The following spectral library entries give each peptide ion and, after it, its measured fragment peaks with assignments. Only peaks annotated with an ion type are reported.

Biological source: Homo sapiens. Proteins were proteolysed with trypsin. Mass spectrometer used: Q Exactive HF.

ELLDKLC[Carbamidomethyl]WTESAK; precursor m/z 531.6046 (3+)
- {102.055, 0.06} a1
- {129.102, 1.00} y1-H2O
- {130.086, 0.23} y1-NH3
- {133.043, 0.08} Imm-C(cam)
- {147.113, 0.31} y1
- {159.092, 0.38} Imm-W
- {215.139, 0.51} a2
- {218.150, 0.09} y2
- {243.134, 0.06} b2
- {244.129, 0.23} internal DK
- {305.182, 0.25} y3
- {357.212, 0.08} internal LDK
- {434.227, 0.10} y4
- {470.294, 0.06} internal LLDK
- {535.268, 0.37} y5
- {561.786, 0.16} y9^2
- {619.297, 0.18} y10^2
- {675.845, 0.07} y11^2
- {721.347, 0.30} y6
- {881.383, 0.37} y7
- {994.460, 0.22} y8
Probability correct: 99%

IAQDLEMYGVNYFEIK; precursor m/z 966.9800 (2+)
- {101.072, 0.36} Imm-Q
- {136.076, 0.59} Imm-Y
- {157.134, 0.28} a2
- {260.197, 0.37} y2
- {313.188, 0.24} b3
- {428.213, 0.43} b4
- {536.310, 0.99} y4
- {699.367, 0.40} y5
- {813.414, 0.40} y6
- {969.499, 1.00} y8
- {1132.570, 0.55} y9
- {1263.604, 0.99} y10
- {1392.654, 0.48} y11
Probability correct: 90%

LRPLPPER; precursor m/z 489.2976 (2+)
- {158.093, 0.07} y1-NH3
- {175.119, 0.78} y1
- {183.149, 0.09} internal PL-CO
- {211.144, 0.10} internal PL
- {253.166, 0.73} b2-NH3
- {270.193, 0.30} b2
- {289.197, 0.08} b5^2
- {354.707, 0.08} y6^2
- {480.327, 0.22} b4
- {481.247, 0.18} y4-NH3
- {498.267, 0.27} y4
- {611.360, 0.05} y5
- {690.386, 0.05} y6-H2O
- {708.403, 1.00} y6
- {803.476, 0.18} b7
Probability correct: 98%